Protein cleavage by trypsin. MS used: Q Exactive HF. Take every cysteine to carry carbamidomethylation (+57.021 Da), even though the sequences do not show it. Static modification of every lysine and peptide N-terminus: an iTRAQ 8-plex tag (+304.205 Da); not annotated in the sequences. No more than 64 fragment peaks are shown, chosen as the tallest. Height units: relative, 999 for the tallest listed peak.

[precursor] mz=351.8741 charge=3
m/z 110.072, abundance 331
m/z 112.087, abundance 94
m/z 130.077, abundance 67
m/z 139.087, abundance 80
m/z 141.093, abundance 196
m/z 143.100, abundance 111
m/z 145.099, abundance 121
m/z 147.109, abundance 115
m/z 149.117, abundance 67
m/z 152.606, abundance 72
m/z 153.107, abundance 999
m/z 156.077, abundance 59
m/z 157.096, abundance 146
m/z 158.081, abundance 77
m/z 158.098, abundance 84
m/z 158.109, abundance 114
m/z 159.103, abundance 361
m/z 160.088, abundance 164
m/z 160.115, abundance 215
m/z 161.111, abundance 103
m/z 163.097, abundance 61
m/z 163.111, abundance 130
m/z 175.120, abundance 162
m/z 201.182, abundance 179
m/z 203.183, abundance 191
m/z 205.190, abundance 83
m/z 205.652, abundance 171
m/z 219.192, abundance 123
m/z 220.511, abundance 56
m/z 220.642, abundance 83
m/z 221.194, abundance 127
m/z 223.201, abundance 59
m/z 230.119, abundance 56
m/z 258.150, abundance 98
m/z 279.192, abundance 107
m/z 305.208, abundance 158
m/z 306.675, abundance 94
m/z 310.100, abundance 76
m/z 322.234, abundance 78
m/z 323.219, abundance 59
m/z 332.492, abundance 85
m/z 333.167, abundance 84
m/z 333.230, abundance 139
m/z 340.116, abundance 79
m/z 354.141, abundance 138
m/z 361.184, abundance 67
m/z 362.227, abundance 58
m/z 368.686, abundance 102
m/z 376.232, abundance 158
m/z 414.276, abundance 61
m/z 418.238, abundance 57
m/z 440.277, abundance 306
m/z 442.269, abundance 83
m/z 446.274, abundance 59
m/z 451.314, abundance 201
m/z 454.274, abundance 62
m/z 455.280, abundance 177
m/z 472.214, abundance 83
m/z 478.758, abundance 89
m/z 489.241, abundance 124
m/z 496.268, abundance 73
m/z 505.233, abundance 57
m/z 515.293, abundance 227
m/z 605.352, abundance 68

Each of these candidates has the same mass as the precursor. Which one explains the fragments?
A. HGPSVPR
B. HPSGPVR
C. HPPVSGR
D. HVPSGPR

C, which is HPPVSGR. Number of matched b and y ions: 3 for A, 5 for B, 7 for C and 3 for D.

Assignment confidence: 95%
Interpreted peaks: 175.120 [y1] | 160.088 [y3^2+] | 418.238 [y4] | 515.293 [y5] | 258.150 [y5^2+] | 306.675 [y6^2+] | 442.269 [b1] | 414.276 [a1] | 110.072 [H immonium] | 112.087 [R-NH3 immonium] | 305.208 [intact tag]